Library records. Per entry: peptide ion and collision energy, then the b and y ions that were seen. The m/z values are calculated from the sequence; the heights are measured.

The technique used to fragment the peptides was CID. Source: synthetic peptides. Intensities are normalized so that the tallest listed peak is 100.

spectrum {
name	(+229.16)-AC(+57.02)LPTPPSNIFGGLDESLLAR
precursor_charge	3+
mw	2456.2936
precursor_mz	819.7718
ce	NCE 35
M/Z & rel. int. & ion \\
772.422 & 100 & b(5) \\
843.446 & 83 & y(16)^2 \\
803.426 & 38 & y(7) \\
1177.621 & 37 & y(11) \\
1030.553 & 33 & y(10) \\
574.322 & 17 & b(3) \\
589.314 & 16 & y(11)^2 \\
973.531 & 15 & y(9) \\
359.240 & 11 & y(3) \\
472.324 & 10 & y(4) \\
559.356 & 10 & y(5) \\
688.399 & 10 & y(6) \\
246.156 & 6 & y(2) \\
916.510 & 6 & y(8) \\
1280.687 & 6 & b(10) \\
645.856 & 5 & y(12)^2 \\
999.039 & 5 & y(19)^2 \\
1427.755 & 4 & b(11) \\
461.238 & 2 & b(2) \\
671.375 & 2 & b(4) \\
794.920 & 2 & y(15)^2 \\
942.497 & 2 & y(18)^2 \\
966.528 & 2 & b(7) \\
1167.603 & 2 & b(9) \\
1290.705 & 2 & y(12) \\
1053.560 & 1 & b(8) \\
}

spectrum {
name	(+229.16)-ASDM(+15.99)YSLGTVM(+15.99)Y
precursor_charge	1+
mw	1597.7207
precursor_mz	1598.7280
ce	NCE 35
M/Z & rel. int. & ion \\
1270.619 & 100 & b(10) \\
1013.481 & 49 & b(7) \\
1417.654 & 41 & b(11) \\
1171.550 & 40 & b(9) \\
949.434 & 34 & y(8) \\
503.266 & 29 & b(3) \\
1070.503 & 25 & b(8) \\
900.397 & 24 & b(6) \\
813.365 & 18 & b(5) \\
586.254 & 7 & y(5) \\
650.302 & 6 & b(4) \\
1096.469 & 6 & y(9) \\
786.370 & 3 & y(7) \\
699.338 & 2 & y(6) \\
1298.528 & 2 & y(11) \\
}

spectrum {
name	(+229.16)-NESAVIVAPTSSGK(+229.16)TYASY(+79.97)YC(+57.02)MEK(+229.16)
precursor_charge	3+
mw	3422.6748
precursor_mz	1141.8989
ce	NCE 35
M/Z & rel. int. & ion \\
1110.636 & 100 & b(9) \\
1111.607 & 88 & b(18)^2 \\
942.546 & 39 & b(7) \\
843.477 & 37 & b(6) \\
730.393 & 36 & b(5) \\
1013.583 & 32 & b(8) \\
1206.057 & 26 & y(16)^2 \\
631.325 & 21 & b(4) \\
1157.531 & 18 & y(15)^2 \\
473.256 & 13 & b(2) \\
1063.491 & 13 & y(13)^2 \\
1019.975 & 12 & y(12)^2 \\
376.276 & 10 & y(1) \\
900.517 & 10 & b(14)^2 \\
560.288 & 9 & b(3) \\
1347.652 & 9 & y(19)^2 \\
959.453 & 8 & y(5) \\
796.389 & 7 & y(4) \\
951.041 & 6 & b(15)^2 \\
1202.482 & 6 & y(6) \\
1211.683 & 6 & b(10) \\
1524.710 & 6 & b(23)^2 \\
1107.007 & 5 & y(14)^2 \\
1233.122 & 5 & b(19)^2 \\
1298.715 & 5 & b(11) \\
991.464 & 4 & y(11)^2 \\
1291.110 & 4 & y(18)^2 \\
1624.663 & 4 & y(10) \\
505.318 & 3 & y(2) \\
636.359 & 3 & y(3) \\
1032.573 & 3 & b(16)^2 \\
1432.704 & 3 & y(21)^2 \\
1523.615 & 3 & y(9) \\
601.745 & 2 & y(6)^2 \\
812.835 & 2 & y(10)^2 \\
1314.654 & 2 & b(20)^2 \\
1385.747 & 2 & b(12) \\
1460.189 & 2 & b(22)^2 \\
344.213 & 1 & b(1) \\
762.311 & 1 & y(9)^2 \\
1360.552 & 1 & y(8) \\
1394.669 & 1 & b(21)^2 \\
1397.186 & 1 & y(20)^2 \\
1540.742 & 1 & y(23)^2 \\
}

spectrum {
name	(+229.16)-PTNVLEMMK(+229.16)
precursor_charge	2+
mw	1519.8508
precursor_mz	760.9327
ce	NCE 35
M/Z & rel. int. & ion \\
880.483 & 100 & y(5) \\
641.382 & 94 & b(4) \\
638.357 & 91 & y(3) \\
883.509 & 89 & b(6) \\
376.276 & 80 & y(1) \\
542.314 & 60 & b(3) \\
507.316 & 49 & y(2) \\
1014.549 & 47 & b(7) \\
1145.590 & 39 & b(8) \\
979.552 & 36 & y(6) \\
428.271 & 33 & b(2) \\
1093.595 & 33 & y(7) \\
767.399 & 31 & y(4) \\
754.466 & 26 & b(5) \\
1194.642 & 16 & y(8) \\
490.280 & 10 & y(6)^2 \\
384.203 & 5 & y(4)^2 \\
597.825 & 5 & y(8)^2 \\
327.223 & 2 & b(1) \\
547.301 & 2 & y(7)^2 \\
}

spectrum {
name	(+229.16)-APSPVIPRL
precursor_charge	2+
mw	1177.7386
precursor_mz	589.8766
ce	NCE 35
M/Z & rel. int. & ion \\
878.546 & 100 & y(8) \\
301.207 & 39 & b(1) \\
794.497 & 37 & b(6) \\
524.329 & 28 & b(8)^2 \\
681.413 & 17 & b(5) \\
385.256 & 9 & y(3) \\
694.461 & 8 & y(6) \\
485.292 & 5 & b(3) \\
498.340 & 3 & y(4) \\
347.734 & 2 & y(6)^2 \\
781.493 & 2 & y(7) \\
}

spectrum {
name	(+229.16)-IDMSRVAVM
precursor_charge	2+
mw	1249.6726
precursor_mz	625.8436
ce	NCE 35
M/Z & rel. int. & ion \\
458.281 & 100 & b(2) \\
793.406 & 81 & y(7) \\
551.318 & 80 & b(8)^2 \\
501.784 & 63 & b(7)^2 \\
908.433 & 35 & y(8) \\
416.731 & 34 & b(5)^2 \\
589.322 & 16 & b(3) \\
466.265 & 13 & b(6)^2 \\
343.254 & 12 & b(1) \\
662.365 & 10 & y(6) \\
676.354 & 7 & b(4) \\
1002.560 & 6 & b(7) \\
249.127 & 4 & y(2) \\
575.333 & 4 & y(5) \\
832.455 & 2 & b(5) \\
1101.629 & 2 & b(8) \\
454.720 & 1 & y(8)^2 \\
931.523 & 1 & b(6) \\
}

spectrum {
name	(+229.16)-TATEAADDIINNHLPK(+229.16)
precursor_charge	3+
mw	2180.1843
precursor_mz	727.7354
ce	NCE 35
M/Z & rel. int. & ion \\
473.328 & 100 & y(2) \\
798.397 & 35 & b(13)^2 \\
1004.473 & 31 & b(8) \\
854.939 & 30 & b(14)^2 \\
586.413 & 20 & y(3) \\
376.276 & 12 & y(1) \\
1117.557 & 12 & b(9) \\
589.366 & 11 & y(8)^2 \\
775.430 & 11 & y(12)^2 \\
889.446 & 11 & b(7) \\
703.382 & 9 & b(5) \\
1230.641 & 8 & b(10) \\
632.345 & 6 & b(4) \\
890.476 & 6 & y(14)^2 \\
1458.727 & 6 & b(12) \\
837.514 & 5 & y(5) \\
951.557 & 5 & y(6) \\
476.282 & 4 & y(6)^2 \\
646.880 & 4 & y(9)^2 \\
704.393 & 4 & y(10)^2 \\
1344.684 & 4 & b(11) \\
774.419 & 3 & b(6) \\
331.218 & 2 & b(1) \\
362.239 & 2 & y(4)^2 \\
402.255 & 2 & b(2) \\
419.261 & 2 & y(5)^2 \\
503.303 & 2 & b(3) \\
532.824 & 2 & y(7)^2 \\
925.994 & 2 & y(15)^2 \\
839.952 & 1 & y(13)^2 \\
1064.641 & 1 & y(7) \\
}

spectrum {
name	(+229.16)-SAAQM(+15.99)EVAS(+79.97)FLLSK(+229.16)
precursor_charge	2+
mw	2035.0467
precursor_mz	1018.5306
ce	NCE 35
M/Z & rel. int. & ion \\
962.481 & 100 & b(7) \\
836.544 & 68 & y(5) \\
376.276 & 62 & y(1) \\
863.413 & 50 & b(6) \\
463.308 & 49 & y(2) \\
576.392 & 42 & y(3) \\
587.335 & 40 & b(4) \\
689.476 & 34 & y(4) \\
734.370 & 27 & b(5) \\
1003.543 & 26 & y(6) \\
1033.519 & 26 & b(8) \\
860.433 & 22 & y(13)^2 \\
459.276 & 21 & b(3) \\
1074.580 & 18 & y(7) \\
1173.648 & 17 & y(8) \\
1449.726 & 15 & y(10) \\
1573.753 & 14 & b(12) \\
789.396 & 13 & y(11)^2 \\
1660.786 & 13 & b(13) \\
388.239 & 11 & b(2) \\
1460.669 & 11 & b(11) \\
824.915 & 10 & y(12)^2 \\
1347.585 & 10 & b(10) \\
651.849 & 8 & y(9)^2 \\
317.202 & 7 & b(1) \\
725.367 & 7 & y(10)^2 \\
1302.691 & 6 & y(9) \\
1719.859 & 5 & y(13) \\
1200.517 & 4 & b(9) \\
1648.822 & 4 & y(12) \\
537.794 & 2 & y(7)^2 \\
}

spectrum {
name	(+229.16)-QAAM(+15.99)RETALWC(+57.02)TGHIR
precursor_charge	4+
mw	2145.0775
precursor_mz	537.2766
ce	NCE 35
M/Z & rel. int. & ion \\
521.766 & 100 & y(8)^2 \\
609.329 & 63 & b(9)^2 \\
702.369 & 20 & b(10)^2 \\
583.331 & 17 & y(5) \\
517.269 & 15 & b(7)^2 \\
465.224 & 13 & y(7)^2 \\
482.283 & 12 & y(4) \\
743.362 & 11 & y(6) \\
248.459 & 7 & y(6)^3 \\
466.745 & 7 & b(6)^2 \\
552.787 & 7 & b(8)^2 \\
782.384 & 5 & b(11)^2 \\
372.185 & 4 & y(6)^2 \\
425.262 & 4 & y(3) \\
620.301 & 4 & b(14)^3 \\
672.330 & 4 & y(11)^2 \\
288.203 & 3 & y(2) \\
500.303 & 3 & b(3) \\
175.119 & 2 & y(1) \\
213.135 & 2 & y(3)^2 \\
292.169 & 2 & y(5)^2 \\
448.556 & 2 & y(11)^3 \\
557.285 & 2 & y(9)^2 \\
607.809 & 2 & y(10)^2 \\
657.996 & 2 & b(15)^3 \\
750.380 & 2 & y(12)^2 \\
861.419 & 2 & b(13)^2 \\
549.601 & 1 & y(13)^3 \\
573.280 & 1 & y(14)^3 \\
647.338 & 1 & b(4) \\
894.935 & 1 & y(15)^2 \\
929.441 & 1 & y(7) \\
}

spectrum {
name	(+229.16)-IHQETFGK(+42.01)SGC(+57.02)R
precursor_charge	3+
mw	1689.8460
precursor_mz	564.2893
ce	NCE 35
M/Z & rel. int. & ion \\
706.330 & 100 & y(6) \\
480.313 & 94 & b(2) \\
479.203 & 85 & y(4) \\
419.735 & 80 & b(5)^2 \\
369.211 & 76 & b(4)^2 \\
853.398 & 50 & y(7) \\
606.832 & 49 & b(8)^2 \\
304.690 & 39 & b(3)^2 \\
954.446 & 32 & y(8) \\
521.780 & 28 & b(7)^2 \\
392.171 & 21 & y(3) \\
649.309 & 20 & y(5) \\
650.348 & 20 & b(9)^2 \\
608.372 & 18 & b(3) \\
493.269 & 17 & b(6)^2 \\
737.414 & 14 & b(4) \\
427.203 & 13 & y(7)^2 \\
343.254 & 12 & b(1) \\
838.462 & 10 & b(5) \\
758.874 & 8 & b(11)^2 \\
1083.489 & 7 & y(9) \\
477.727 & 6 & y(8)^2 \\
240.660 & 5 & b(2)^2 \\
325.158 & 5 & y(5)^2 \\
353.669 & 4 & y(6)^2 \\
175.119 & 3 & y(1) \\
335.150 & 3 & y(2) \\
542.248 & 3 & y(9)^2 \\
678.859 & 3 & b(10)^2 \\
985.530 & 3 & b(6) \\
1042.552 & 3 & b(7) \\
674.807 & 2 & y(11)^2 \\
}

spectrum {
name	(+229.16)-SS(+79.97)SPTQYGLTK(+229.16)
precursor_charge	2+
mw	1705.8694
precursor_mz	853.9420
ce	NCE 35
M/Z & rel. int. & ion \\
376.276 & 100 & y(1) \\
1136.651 & 50 & y(8) \\
1223.683 & 44 & y(9) \\
647.429 & 23 & y(4) \\
810.492 & 23 & y(5) \\
477.323 & 9 & y(2) \\
1039.599 & 7 & y(7) \\
317.202 & 6 & b(1) \\
484.201 & 6 & b(2) \\
571.233 & 6 & b(3) \\
1060.455 & 6 & b(7) \\
897.392 & 5 & b(6) \\
938.551 & 5 & y(6) \\
1230.561 & 5 & b(9) \\
590.407 & 4 & y(3) \\
769.333 & 4 & b(5) \\
668.285 & 3 & b(4) \\
695.844 & 2 & y(10)^2 \\
1117.476 & 2 & b(8) \\
1390.682 & 2 & y(10) \\
1331.608 & 1 & b(10) \\
}

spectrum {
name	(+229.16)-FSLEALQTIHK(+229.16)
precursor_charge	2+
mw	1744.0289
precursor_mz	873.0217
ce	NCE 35
M/Z & rel. int. & ion \\
513.335 & 100 & y(2) \\
706.397 & 95 & b(4) \\
777.434 & 83 & b(5) \\
1018.577 & 63 & b(7) \\
376.276 & 62 & y(1) \\
1039.646 & 58 & y(7) \\
727.466 & 53 & y(4) \\
855.525 & 49 & y(5) \\
890.518 & 47 & b(6) \\
1369.768 & 45 & b(10) \\
968.609 & 40 & y(6) \\
1119.625 & 32 & b(8) \\
1168.689 & 32 & y(8) \\
626.419 & 29 & y(3) \\
1368.805 & 28 & y(10) \\
377.239 & 27 & b(1) \\
464.271 & 25 & b(2) \\
577.355 & 22 & b(3) \\
1232.709 & 21 & b(9) \\
1281.773 & 11 & y(9) \\
685.388 & 7 & b(10)^2 \\
684.906 & 5 & y(10)^2 \\
484.808 & 1 & y(6)^2 \\
584.848 & 1 & y(8)^2 \\
}